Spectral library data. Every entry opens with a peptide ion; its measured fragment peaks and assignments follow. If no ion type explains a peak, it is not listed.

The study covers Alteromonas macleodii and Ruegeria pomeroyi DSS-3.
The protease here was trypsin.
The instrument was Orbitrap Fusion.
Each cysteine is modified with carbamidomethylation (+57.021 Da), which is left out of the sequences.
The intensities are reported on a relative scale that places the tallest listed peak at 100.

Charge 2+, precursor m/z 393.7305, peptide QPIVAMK
<208.108, 71> b2-18, <209.091, 55> b2-17, <260.143, 10> y2-18, <278.153, 69> y2, <284.196, 24> internal IVA
<321.192, 21> b3-18, <349.190, 94> y3, <384.725, 56> precursor-18^2, <420.260, 57> b4-18, <448.259, 62> y4
<491.298, 100> b5-18, <561.343, 35> y5, <622.338, 19> b6-18
Confidence: almost certain

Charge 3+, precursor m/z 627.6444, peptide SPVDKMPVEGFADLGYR
<157.097, 45> a2, <169.133, 40> internal PV-28, <175.119, 42> y1, <177.102, 18> internal GF-28, <185.092, 35> b2
<197.128, 22> internal PV, <205.097, 9> internal GF, <244.129, 12> internal DK, <284.160, 11> b3, <312.154, 11> internal PVD
<326.170, 11> internal PVE, <375.169, 9> internal DKM, <395.203, 38> y3, <399.188, 13> b4, <474.237, 15> internal VDKM
<508.287, 100> y4, <527.282, 10> b5, <571.290, 11> internal PVDKM, <623.313, 65> y5, <640.311, 14> b6-18
<658.321, 31> b6, <694.351, 77> y6, <841.418, 24> y7, <898.440, 79> y8, <1027.483, 57> y9
<1040.508, 9> b10, <1126.553, 8> y10, <1223.605, 49> y11
Confidence: almost certain

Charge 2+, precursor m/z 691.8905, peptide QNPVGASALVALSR
<169.133, 64> internal PV-28, <175.119, 27> y1, <197.128, 16> internal PV, <225.098, 31> b2-18, <226.082, 21> b2-17
<243.108, 32> b2, <254.149, 10> internal PVG, <262.150, 6> y2, <323.134, 19> b3-17, <325.186, 7> internal PVGA
<340.161, 10> b3, <422.203, 13> b4-17, <446.271, 13> y4, <479.223, 11> b5-17, <545.341, 12> y5
<570.839, 16> y12^2, <658.423, 11> y6, <682.883, 14> precursor-18^2, <729.459, 15> y7, <816.492, 40> y8
<887.528, 19> y9, <944.551, 100> y10, <1043.619, 22> y11, <1140.673, 81> y12
Confidence: almost certain

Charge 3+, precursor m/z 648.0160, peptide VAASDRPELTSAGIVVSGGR
<158.092, 9> y1-17, <171.113, 50> b2, <175.119, 16> y1, <213.159, 6> internal IV, <216.098, 5> internal SAG
<242.149, 10> b3, <270.180, 6> internal GIV, <272.135, 7> y3-17, <289.161, 19> y3, <359.166, 13> y4-17
<376.193, 54> y4, <475.262, 87> y5, <555.284, 8> b11-18^2, <574.330, 100> y6, <600.308, 6> b6
<628.314, 8> b13^2, <687.414, 17> y7, <744.435, 60> y8, <749.920, 8> y15^2, <815.472, 16> y9
<826.405, 15> b8, <850.948, 14> y17^2, <886.468, 52> y18^2, <902.504, 20> y10, <921.986, 25> y19^2
<1003.554, 6> y11, <1023.518, 5> b10-17, <1040.534, 8> b10, <1127.571, 6> b11, <1170.606, 6> a12
<1198.605, 7> b12, <1227.634, 7> a13, <1255.627, 50> b13, <1340.713, 6> a14, <1342.727, 8> y14
<1368.712, 9> b14
Confidence: almost certain